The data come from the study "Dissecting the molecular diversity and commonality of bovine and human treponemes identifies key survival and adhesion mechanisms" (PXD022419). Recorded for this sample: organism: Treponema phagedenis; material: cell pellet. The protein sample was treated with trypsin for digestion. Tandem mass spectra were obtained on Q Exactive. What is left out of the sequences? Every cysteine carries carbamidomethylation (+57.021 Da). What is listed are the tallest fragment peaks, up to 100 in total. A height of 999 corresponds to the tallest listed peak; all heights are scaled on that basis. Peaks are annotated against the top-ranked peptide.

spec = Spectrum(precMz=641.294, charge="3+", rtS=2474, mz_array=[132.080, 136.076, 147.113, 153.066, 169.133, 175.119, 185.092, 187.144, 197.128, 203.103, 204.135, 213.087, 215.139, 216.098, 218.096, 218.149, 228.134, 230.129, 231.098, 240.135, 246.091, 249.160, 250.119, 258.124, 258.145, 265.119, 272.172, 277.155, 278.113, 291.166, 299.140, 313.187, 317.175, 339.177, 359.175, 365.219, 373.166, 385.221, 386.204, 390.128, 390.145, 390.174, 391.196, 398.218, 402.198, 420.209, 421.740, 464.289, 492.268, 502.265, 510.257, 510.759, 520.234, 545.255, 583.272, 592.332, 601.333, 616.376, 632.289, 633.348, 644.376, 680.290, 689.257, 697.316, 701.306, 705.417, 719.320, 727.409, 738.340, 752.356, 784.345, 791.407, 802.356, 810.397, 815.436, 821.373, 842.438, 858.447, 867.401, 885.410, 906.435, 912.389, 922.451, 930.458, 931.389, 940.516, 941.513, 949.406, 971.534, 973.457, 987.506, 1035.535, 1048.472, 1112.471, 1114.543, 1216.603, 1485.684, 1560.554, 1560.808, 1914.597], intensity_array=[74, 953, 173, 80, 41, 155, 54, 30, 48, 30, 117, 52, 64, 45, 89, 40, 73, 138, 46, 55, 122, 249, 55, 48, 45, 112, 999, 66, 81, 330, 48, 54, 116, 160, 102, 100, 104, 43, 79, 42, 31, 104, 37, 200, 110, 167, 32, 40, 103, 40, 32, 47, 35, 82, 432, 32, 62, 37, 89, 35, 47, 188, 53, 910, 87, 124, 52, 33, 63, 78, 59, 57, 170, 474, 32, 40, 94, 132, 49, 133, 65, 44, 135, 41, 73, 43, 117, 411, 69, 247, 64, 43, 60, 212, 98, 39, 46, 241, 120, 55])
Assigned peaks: {"Y immonium": 136.08, "y1": 147.11, "internal TE-CO": 203.10, "y2": 204.14, "internal TE-H2O": 213.09, "internal LN": 228.13, "internal TE": 231.10, "internal YL-CO": 249.16, "internal NY-CO": 250.12, "internal YL": 277.16, "internal NY": 278.11, "y3": 291.17, "internal YLN": 391.20, "b3": 398.22, "y4-H2O": 402.20, "y4": 420.21, "b4": 545.26, "y5": 583.27, "b5": 632.29, "y6-NH3": 680.29, "y6": 697.32, "b6-H2O": 701.31, "b6": 719.32, "b7-H2O": 802.36, "y7": 810.40, "b8-CH4SO": 885.41, "b8-H2O": 931.39, "b8": 949.41, "y8": 973.46, "b9-CH4SO": 1048.47, "b9": 1112.47}
First choice: LFHM[Oxidation]SSTEYLNYESGK, probability 99%
Modifications: oxidation on M4 | Monoisotopic mass: 1920.8564 Da | Explained intensity: 52% | Backbone bonds with an ion: 12 of 15 | Source protein: Methionine--tRNA ligase (metG, A0A0B7GWC0) | Precursor neutral mass: 1920.860 Da